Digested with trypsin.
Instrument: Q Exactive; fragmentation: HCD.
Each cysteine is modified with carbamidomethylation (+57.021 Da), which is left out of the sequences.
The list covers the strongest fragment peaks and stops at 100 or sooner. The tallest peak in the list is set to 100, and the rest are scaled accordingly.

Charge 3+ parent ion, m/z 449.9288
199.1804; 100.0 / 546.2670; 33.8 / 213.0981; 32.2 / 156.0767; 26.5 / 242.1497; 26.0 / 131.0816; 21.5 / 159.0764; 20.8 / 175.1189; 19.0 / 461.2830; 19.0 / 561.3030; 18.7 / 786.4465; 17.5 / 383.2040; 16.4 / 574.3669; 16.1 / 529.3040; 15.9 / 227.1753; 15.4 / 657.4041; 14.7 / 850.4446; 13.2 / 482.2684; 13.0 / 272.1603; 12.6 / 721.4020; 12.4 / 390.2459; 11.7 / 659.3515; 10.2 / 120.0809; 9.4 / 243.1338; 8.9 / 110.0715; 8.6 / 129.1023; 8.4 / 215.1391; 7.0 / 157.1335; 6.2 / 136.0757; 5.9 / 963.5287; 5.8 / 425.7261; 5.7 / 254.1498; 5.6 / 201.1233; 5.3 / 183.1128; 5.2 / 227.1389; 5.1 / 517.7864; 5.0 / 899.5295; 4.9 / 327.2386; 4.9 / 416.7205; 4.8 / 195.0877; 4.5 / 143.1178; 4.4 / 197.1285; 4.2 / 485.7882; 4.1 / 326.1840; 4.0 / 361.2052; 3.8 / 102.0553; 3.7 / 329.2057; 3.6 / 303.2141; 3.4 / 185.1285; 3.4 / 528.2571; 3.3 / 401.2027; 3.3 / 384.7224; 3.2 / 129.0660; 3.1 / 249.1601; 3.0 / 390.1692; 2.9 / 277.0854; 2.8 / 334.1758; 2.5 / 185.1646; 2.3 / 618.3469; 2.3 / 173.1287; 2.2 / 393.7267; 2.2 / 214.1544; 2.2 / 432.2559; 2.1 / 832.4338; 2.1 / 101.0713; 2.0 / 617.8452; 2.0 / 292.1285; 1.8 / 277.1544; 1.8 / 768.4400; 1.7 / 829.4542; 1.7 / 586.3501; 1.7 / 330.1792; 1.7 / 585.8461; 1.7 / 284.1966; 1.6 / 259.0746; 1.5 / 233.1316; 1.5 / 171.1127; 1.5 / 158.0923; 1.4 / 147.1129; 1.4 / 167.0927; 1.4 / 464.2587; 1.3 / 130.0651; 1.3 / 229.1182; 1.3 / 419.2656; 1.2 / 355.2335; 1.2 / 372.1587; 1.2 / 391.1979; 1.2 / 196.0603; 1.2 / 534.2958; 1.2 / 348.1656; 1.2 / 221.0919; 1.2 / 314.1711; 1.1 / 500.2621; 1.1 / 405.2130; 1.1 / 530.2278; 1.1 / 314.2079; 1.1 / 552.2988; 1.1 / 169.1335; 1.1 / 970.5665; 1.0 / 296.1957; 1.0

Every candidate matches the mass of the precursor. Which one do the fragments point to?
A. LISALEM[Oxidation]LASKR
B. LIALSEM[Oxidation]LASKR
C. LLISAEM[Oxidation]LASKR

Selected: A, LISALEM[Oxidation]LASKR. Matches among the b and y ions: 16 for A, 12 for B and 12 for C.

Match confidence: confident, 99%
Fragment ions:
102.0553,Imm-E
158.0923,y1-NH3
175.1189,y1
199.1804,a2
227.1753,b2
254.1498,internal-ISA-H2O
272.1603,internal-ISA
296.1957,b3-H2O
303.2141,y2
314.1711,internal-ALE
314.2079,b3
329.2057,y6-CH4SO(2+)
361.2052,y6(2+)
372.1587,internal-LEM[Oxidation]-H2O
390.1692,internal-LEM[Oxidation]
390.2459,y3
393.7267,y7-CH4SO(2+)
401.2027,internal-SALE
416.7205,y7-H2O(2+)
425.7261,y7(2+)
461.2830,y4
482.2684,y8(2+)
485.7882,y9-CH4SO(2+)
517.7864,y9(2+)
529.3040,y10-CH4SO(2+)
552.2988,y10-H2O(2+)
561.3030,y10(2+)
574.3669,y5
585.8461,y11-CH4SO(2+)
586.3501,y11-CH4SO(2+) isotope
617.8452,y11(2+)
618.3469,y11(2+) isotope
657.4041,y6-CH4SO
721.4020,y6
786.4465,y7-CH4SO
832.4338,y7-H2O
850.4446,y7
899.5295,y8-CH4SO
963.5287,y8
970.5665,y9-CH4SO